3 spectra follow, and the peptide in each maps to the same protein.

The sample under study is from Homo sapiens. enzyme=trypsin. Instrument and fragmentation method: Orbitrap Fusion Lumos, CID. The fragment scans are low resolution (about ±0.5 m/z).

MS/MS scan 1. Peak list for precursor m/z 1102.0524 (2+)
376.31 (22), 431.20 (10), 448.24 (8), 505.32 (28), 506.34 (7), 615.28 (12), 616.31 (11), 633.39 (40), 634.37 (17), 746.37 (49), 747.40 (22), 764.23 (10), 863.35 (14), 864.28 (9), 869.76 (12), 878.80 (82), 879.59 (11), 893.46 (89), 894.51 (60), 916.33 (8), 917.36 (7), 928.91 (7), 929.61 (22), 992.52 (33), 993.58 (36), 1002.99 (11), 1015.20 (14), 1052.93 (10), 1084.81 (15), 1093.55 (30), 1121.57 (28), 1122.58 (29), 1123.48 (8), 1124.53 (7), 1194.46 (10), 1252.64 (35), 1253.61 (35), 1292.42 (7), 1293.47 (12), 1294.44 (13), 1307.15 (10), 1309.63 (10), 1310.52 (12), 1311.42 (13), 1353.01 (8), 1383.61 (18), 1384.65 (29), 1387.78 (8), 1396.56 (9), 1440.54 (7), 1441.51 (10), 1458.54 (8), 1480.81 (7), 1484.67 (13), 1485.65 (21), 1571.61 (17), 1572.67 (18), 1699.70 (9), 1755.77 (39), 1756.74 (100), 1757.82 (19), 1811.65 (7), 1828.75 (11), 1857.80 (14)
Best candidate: QAFTPSSTMMEVFLQEK(+229.16)
Chance of being right: 0.99
Other contenders: none
Identified fragments: y1 = 376.31, b4-NH3 = 431.20, b4 = 448.24, y2 = 505.32, y2 iso1 = 506.34, b6-NH3 or y3-H2O = 615.28, y3 = 633.39, y3 iso1 = 634.37, y4 = 746.37, y4 iso1 = 747.40, y13(2+) = 878.80, y5 = 893.46, y5 iso1 = 894.51, y14(2+) = 928.91, y6 = 992.52, y15-H2O(2+) = 993.58, y7 = 1121.57, b11-NH3 = 1194.46, y8 = 1252.64, b12-H2O = 1292.42, b12-NH3 = 1293.47, b12 = 1310.52, y9 = 1383.61, b13-NH3 = 1440.54, y10 = 1484.67, y11 = 1571.61, y11 iso1 = 1572.67, y13 = 1755.77

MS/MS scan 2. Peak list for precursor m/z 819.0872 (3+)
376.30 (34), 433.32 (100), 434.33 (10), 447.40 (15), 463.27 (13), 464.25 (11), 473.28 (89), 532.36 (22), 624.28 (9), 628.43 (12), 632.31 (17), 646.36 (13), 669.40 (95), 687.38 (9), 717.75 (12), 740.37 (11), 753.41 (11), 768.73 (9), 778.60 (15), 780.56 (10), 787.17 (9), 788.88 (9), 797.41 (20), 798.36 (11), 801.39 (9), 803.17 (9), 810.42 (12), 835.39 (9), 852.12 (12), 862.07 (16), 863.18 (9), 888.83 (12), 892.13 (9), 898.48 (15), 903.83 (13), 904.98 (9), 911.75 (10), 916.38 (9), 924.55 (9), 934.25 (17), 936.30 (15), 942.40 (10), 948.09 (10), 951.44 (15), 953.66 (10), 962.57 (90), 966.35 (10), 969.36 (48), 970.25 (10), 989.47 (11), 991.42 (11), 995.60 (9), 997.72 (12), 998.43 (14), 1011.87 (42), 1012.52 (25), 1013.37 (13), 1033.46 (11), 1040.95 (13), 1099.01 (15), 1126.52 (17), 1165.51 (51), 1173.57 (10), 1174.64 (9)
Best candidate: AINVLLEGNPDTHSWEM(+15.99)VGK(+229.16)
Chance of being right: 0.98
Other contenders: none
Identified fragments: y1 = 376.30, y2 = 433.32, y2 iso1 = 434.33, y3 = 532.36, b6 = 624.28, b7 = 753.41, b8 = 810.42, y13(2+) = 852.12, y14(2+) = 916.38, b9 = 924.55, b17(2+) = 962.57, b18(2+) = 1011.87

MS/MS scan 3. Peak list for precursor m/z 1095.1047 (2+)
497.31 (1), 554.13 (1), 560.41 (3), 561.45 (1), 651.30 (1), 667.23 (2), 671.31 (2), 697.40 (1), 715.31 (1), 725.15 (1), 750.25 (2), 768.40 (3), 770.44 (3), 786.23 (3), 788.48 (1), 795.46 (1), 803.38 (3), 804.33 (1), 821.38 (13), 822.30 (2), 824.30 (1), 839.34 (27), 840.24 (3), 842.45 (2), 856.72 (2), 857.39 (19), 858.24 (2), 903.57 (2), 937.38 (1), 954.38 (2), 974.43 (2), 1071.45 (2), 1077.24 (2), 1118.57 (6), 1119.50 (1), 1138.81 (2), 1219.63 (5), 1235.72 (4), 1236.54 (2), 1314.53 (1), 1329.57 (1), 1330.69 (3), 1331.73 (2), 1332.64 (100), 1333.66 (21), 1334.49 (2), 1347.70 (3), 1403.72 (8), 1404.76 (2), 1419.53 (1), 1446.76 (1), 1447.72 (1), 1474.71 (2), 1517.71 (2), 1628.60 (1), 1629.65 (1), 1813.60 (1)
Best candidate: SPAVATSTAAPPPPSSPLPSK(+229.16)
Chance of being right: 0.99
Other contenders: none
Identified fragments: y3 = 560.41, y3 iso1 = 561.45, b9-H2O = 768.40, y5 = 770.44, b9 = 786.23, b10-H2O = 839.34, b10-H2O iso1 = 840.24, y6 or b10 = 857.39, y9 = 1138.81, y10 = 1235.72, y10 iso1 = 1236.54, y11 or b15 = 1332.64, y12 = 1403.72, y12 iso1 = 1404.76, y13 = 1474.71

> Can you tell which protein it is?
Ubiquitin-associated protein 2-like (UBAP2L, Q14157).

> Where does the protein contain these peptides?
AINVLLEGNPDTHSWEMVGK (82-101), QAFTPSSTMMEVFLQEK (422-438), SPAVATSTAAPPPPSSPLPSK (439-459).

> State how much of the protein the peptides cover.
5%, that is 58 of 1087 residues.